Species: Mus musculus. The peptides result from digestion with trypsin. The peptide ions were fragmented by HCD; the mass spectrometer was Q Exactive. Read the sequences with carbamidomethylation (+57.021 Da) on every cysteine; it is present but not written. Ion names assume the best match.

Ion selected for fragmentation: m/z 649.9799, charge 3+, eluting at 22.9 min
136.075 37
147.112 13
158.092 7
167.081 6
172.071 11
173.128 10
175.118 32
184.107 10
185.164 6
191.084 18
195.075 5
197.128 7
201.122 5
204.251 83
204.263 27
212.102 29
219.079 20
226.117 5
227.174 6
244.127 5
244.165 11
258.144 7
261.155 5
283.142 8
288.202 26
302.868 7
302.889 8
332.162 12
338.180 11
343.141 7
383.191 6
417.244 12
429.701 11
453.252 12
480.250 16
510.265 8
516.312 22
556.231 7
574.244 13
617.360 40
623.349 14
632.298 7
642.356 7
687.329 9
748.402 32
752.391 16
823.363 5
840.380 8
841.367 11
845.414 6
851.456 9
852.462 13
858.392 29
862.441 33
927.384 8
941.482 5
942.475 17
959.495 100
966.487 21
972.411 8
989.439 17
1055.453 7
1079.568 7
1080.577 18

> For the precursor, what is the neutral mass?
First m/z − 1.00728, then × 3: 1946.918 Da.

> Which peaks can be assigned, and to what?
y(1) = 175.118, y(2) = 288.202, y(3) = 417.244, y(4) = 516.312, y(5) = 617.360, y(6) = 748.402, y(7) = 862.441, y(8) = 959.495, y(8)++ = 480.250, b(2) = 244.127, b(5) = 574.244, b(6) = 687.329, b(8) = 858.392, b(8)++ = 429.701, b(9) = 989.439, y(1)-NH3 = 158.092, y(7)-NH3 = 845.414, y(8)-H2O = 941.482, y(8)-NH3 = 942.475, b(2)-H2O = 226.117, b(5)-H2O = 556.231, b(8)-H2O = 840.380, b(8)-NH3 = 841.367, b(9)-NH3 = 972.411, int NG = 172.071, int SI-CO = 173.128, int PN-CO = 184.107, int SI = 201.122, int PN = 212.102, int MTV = 332.162, int MPN = 343.141

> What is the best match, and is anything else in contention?
KDENSINGMPNMTVELR
Confidence: 0.99

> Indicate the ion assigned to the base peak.
For m/z 959.495, the assignment is y(8): the last 8 residues (PNMTVELR), charge 1+.